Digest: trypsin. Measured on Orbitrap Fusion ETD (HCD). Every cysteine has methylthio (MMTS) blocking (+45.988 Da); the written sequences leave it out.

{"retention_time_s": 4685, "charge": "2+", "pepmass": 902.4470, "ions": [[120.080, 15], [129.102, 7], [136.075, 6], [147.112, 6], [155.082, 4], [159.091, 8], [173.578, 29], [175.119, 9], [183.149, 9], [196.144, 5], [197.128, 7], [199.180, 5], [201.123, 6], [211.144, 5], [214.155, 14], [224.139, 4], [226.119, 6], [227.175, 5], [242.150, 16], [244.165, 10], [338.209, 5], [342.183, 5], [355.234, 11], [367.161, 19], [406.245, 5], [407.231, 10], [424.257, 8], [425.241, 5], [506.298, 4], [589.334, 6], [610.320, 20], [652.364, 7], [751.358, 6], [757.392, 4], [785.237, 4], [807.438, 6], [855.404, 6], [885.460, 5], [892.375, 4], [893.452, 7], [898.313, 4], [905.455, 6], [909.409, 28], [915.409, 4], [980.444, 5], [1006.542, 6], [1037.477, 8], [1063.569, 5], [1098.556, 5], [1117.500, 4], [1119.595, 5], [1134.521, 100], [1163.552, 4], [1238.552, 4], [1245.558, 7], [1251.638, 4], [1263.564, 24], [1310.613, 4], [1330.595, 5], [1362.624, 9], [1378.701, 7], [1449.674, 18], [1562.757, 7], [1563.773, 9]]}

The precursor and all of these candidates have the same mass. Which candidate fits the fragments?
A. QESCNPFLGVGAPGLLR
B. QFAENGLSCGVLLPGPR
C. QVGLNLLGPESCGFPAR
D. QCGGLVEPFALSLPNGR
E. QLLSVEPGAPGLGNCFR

E (QLLSVEPGAPGLGNCFR).

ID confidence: 99%
What each peak is: y1 = 175.119; y8 = 909.409; y9 = 980.444; y10 = 1037.477; y11 = 1134.521; y12 = 1263.564; y13 = 1362.624; y14 = 1449.674; y15 = 1562.757; b2 = 242.150; b3 = 355.234; y8-NH3 = 892.375; y11-NH3 = 1117.500; y12-H2O = 1245.558; b2-H2O = 224.139; b3-NH3 = 338.209; b4-H2O = 424.257; b4-NH3 = 425.241; b6-H2O = 652.364; b8-NH3 = 807.438; a2 = 214.155; parent-H2O++ = 893.452; PG internal = 155.082; LL-CO internal = 199.180; LS internal = 201.123; PGA internal = 226.119; LL internal = 227.175; F immonium = 120.080; y15 13C = 1563.773